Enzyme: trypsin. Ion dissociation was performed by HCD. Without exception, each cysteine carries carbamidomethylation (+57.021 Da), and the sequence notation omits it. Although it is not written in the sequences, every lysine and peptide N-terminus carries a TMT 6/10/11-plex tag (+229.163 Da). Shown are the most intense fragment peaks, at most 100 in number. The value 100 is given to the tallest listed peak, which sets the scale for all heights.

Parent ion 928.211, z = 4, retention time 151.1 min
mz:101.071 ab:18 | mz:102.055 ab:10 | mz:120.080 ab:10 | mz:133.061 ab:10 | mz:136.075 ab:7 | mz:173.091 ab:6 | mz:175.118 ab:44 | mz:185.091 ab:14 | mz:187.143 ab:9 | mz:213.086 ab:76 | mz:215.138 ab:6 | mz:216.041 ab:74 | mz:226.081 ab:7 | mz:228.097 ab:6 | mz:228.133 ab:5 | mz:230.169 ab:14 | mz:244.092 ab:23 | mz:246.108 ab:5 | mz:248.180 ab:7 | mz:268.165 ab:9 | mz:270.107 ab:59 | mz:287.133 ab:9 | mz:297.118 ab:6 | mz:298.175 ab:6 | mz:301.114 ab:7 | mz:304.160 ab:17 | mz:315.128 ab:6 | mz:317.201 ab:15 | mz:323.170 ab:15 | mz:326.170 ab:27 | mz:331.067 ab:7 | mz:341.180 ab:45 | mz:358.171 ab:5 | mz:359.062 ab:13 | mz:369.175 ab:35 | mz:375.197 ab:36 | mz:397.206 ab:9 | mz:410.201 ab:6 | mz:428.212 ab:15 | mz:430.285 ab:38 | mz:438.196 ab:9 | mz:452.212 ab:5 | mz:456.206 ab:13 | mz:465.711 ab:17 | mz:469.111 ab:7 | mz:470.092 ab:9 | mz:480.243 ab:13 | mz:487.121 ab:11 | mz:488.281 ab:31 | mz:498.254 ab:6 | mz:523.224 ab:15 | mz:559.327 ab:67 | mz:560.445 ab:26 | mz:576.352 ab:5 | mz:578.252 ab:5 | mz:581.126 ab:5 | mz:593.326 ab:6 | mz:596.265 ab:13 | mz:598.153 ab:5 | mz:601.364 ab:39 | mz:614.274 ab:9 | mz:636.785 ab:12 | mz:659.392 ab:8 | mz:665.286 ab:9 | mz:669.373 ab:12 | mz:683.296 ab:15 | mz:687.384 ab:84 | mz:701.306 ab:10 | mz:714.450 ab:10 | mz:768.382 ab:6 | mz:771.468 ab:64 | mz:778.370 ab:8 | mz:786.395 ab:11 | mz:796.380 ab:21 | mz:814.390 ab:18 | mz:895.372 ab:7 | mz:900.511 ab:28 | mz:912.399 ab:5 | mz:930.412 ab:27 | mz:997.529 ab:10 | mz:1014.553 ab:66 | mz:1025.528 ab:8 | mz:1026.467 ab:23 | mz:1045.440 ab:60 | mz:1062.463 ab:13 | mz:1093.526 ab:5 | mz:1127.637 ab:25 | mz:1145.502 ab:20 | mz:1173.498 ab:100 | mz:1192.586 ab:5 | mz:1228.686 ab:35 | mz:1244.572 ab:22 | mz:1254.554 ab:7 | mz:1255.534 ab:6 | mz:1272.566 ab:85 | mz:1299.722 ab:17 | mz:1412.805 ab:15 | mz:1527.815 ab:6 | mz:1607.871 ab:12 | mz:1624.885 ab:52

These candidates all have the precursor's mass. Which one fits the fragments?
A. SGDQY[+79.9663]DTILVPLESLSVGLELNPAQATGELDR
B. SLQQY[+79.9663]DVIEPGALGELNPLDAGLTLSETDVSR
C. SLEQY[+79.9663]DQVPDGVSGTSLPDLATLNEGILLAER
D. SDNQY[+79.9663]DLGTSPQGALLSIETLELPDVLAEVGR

Answer: C
The counts of b and y ions that match are 2 for A, 3 for B, 22 for C and 2 for D.

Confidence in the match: secure
Ions assigned: 175.118 = y1, 304.160 = y2, 375.197 = y3, 488.281 = y4, 601.364 = y5, 714.450 = y6, 771.468 = y7, 900.511 = y8, 1014.553 = y9, 1127.637 = y10, 1228.686 = y11, 1299.722 = y12, 1412.805 = y13, 1624.885 = y15, 317.201 = b1, 430.285 = b2, 559.327 = b3, 687.384 = b4, 930.412 = b5, 1045.440 = b6, 1173.498 = b7, 1272.566 = b8, 287.133 = y2-NH3, 358.171 = y3-NH3, 997.529 = y9-NH3, 1607.871 = y15-NH3, 669.373 = b4-H2O, 912.399 = b5-H2O, 1254.554 = b8-H2O, 1255.534 = b8-NH3, 659.392 = a4, 1145.502 = a7, 1244.572 = a8, 173.091 = AT internal, 185.091 = PD-CO internal, 187.143 = TL-CO internal, 213.086 = PD internal, 215.138 = TL internal, 228.097 = SGT-H2O internal, 228.133 = QV internal, 244.092 = DQ internal, 246.108 = SGT internal, 270.107 = PDG internal, 298.175 = SLP internal, 301.114 = NEG internal, 326.170 = LPD internal, 331.067 = Y[+79.9663]D-CO internal, 359.062 = Y[+79.9663]D internal, 369.175 = VPDG internal, 397.206 = PDLA internal, 456.206 = PDGVS internal, 487.121 = QY[+79.9663]D internal, 498.254 = PDLAT internal, 101.071 = Imm-Q, 102.055 = Imm-E, 136.075 = Imm-Y, 216.041 = Imm-Y(ph), 230.169 = cleaved tag